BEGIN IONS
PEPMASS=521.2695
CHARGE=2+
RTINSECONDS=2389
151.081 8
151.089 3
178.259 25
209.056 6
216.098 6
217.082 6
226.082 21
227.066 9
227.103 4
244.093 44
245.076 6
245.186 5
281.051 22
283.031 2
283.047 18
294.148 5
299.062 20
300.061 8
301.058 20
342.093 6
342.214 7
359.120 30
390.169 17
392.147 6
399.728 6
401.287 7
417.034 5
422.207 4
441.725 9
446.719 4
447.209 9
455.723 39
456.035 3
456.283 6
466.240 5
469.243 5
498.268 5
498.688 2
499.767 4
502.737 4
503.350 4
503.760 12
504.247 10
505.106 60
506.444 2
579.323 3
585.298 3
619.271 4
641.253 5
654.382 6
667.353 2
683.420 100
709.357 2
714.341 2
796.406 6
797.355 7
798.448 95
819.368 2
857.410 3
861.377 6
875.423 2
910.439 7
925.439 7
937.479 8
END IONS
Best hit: NEDPNARLI
How sure: 60%
Alternatives: NEDPNARII - 35%
These differ only by I and L, which have the same mass.
Neutral mass: 1040.524 Da
What each peak is for the leading candidate:
| m/z | ion |
|---|---|
| 216.098 | a2+ |
| 226.082 | b2-H2O+ |
| 227.066 | b2-NH3+ |
| 244.093 | b2+ |
| 245.186 | y2+ |
| 342.093 | b3-NH3+ |
| 342.214 | y6++ |
| 359.120 | b3+ |
| 399.728 | y7++ |
| 401.287 | y3+ |
| 446.719 | b8-H2O++ |
| 447.209 | b8-NH3++ |
| 455.723 | b8++ |
| 641.253 | b6+ |
| 683.420 | y6+ |
| 797.355 | b7+ |
| 798.448 | y7+ |
| 910.439 | b8+ |
Probably mixed in: DEFNLQKM[Oxidation], charge 2, m/z 520.74; its peaks: b2+ 245.076, y2+ 294.148, b3+ 392.147, y3+ 422.207, b5+ 619.271, y6+ 796.406, b7+ 875.423, y7+ 925.439

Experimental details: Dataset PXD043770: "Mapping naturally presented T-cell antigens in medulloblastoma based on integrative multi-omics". Sample origin: Homo sapiens. Undigested sample; no protease applied. Mass spectrometer Orbitrap Fusion Lumos, fragmentation CID.